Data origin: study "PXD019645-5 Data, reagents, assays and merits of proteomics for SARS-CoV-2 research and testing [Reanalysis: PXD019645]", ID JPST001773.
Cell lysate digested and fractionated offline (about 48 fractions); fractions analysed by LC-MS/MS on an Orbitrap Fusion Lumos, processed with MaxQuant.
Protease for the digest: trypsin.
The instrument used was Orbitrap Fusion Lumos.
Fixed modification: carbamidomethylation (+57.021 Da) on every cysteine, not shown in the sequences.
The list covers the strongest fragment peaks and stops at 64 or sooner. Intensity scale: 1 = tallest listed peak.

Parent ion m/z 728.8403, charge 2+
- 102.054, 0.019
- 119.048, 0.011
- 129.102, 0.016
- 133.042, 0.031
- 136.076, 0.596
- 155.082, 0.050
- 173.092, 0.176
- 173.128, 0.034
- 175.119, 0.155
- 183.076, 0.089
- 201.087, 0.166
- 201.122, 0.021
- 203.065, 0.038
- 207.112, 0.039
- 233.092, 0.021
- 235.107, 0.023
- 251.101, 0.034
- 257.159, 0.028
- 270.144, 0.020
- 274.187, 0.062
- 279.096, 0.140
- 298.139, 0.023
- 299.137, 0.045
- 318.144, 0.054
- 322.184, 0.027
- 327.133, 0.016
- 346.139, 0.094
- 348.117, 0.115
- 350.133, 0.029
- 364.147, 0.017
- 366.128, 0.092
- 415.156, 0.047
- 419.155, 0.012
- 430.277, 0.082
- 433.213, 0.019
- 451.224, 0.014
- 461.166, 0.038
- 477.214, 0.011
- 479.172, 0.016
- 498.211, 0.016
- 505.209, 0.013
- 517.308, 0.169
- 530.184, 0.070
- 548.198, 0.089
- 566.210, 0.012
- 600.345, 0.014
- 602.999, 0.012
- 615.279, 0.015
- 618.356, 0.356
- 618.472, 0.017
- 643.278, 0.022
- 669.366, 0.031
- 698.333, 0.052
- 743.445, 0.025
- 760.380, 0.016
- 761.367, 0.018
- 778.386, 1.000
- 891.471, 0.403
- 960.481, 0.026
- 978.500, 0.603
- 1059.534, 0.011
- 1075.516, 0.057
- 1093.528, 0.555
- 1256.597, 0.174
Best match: EAYDSLCTSGVVR
Confidence in the match: 0.99
Other contenders: n/a
Mods: only the fixed ones | Formula: C60H97N17O23S | Calculated monoisotopic mass: 1455.6664 Da | Error: -0.2 ppm | Share of listed intensity explained: 89% | Bond coverage: 10 of 12 | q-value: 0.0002 | Observed mass: 1455.666 Da
Fragment assignments:
102.054  a1
133.042  C(cam) immonium
136.076  Y immonium
173.092  a2
173.128  int. SL-CO
175.119  y1
183.076  b2-H2O
201.087  b2
201.122  int. SL
203.065  int. DS
207.112  int. AY-CO
235.107  int. AY
251.101  int. YD-CO
257.159  y2-NH3
274.187  y2
279.096  int. YD
346.139  b3-H2O
348.117  int. YDS-H2O
350.133  int. AYD
364.147  b3
366.128  int. YDS
430.277  y4
461.166  b4-H2O
479.172  b4
517.308  y5
548.198  b5-H2O
566.210  b5
600.345  y6-H2O
618.356  y6
760.380  y7-H2O
761.367  y7-NH3
778.386  y7
891.471  y8
978.500  y9
1075.516  y10-H2O
1093.528  y10
1256.597  y11